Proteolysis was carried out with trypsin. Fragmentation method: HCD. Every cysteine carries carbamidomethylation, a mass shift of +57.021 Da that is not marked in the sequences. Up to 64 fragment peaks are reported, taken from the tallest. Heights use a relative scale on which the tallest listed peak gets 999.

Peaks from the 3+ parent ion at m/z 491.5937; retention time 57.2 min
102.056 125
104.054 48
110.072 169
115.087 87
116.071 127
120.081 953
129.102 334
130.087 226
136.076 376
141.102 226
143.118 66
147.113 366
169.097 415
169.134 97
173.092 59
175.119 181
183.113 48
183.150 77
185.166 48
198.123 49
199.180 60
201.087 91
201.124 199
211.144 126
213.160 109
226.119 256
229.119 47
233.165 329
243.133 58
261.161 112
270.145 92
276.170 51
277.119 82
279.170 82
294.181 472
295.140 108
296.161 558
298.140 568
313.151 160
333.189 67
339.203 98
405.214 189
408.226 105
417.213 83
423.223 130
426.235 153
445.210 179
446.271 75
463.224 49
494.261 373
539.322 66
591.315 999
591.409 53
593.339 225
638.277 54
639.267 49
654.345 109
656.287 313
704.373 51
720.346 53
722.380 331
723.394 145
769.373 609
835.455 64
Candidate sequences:
1) LPQSLDDIPAEFK - high
PTMs: none | Chemical formula: C67H105N15O22 | Calculated monoisotopic mass: 1471.7559 Da | Error: +2.3 ppm | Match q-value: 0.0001
Fragment matches:
102.056 → imm(E)
120.081 → imm(F)
129.102 → y1-H2O
130.087 → y1-NH3
141.102 → PA-CO internal
147.113 → y1
169.097 → PA internal
173.092 → AE-CO internal
183.113 → SL-H2O internal
183.150 → a2
198.123 → PQ-CO internal
201.087 → AE internal
201.124 → SL internal
211.144 → b2
226.119 → PQ internal
229.119 → LD internal
276.170 → y2-H2O
277.119 → EF internal
294.181 → y2
295.140 → PQS-H2O internal
296.161 → y5++
298.140 → PAE internal
313.151 → PQS internal
339.203 → b3
405.214 → y3-H2O
408.226 → b4-H2O
423.223 → y3
426.235 → b4
445.210 → PAEF internal
494.261 → y4
539.322 → b5
591.315 → y5
654.345 → b6
656.287 → PQSLDD internal
769.373 → b7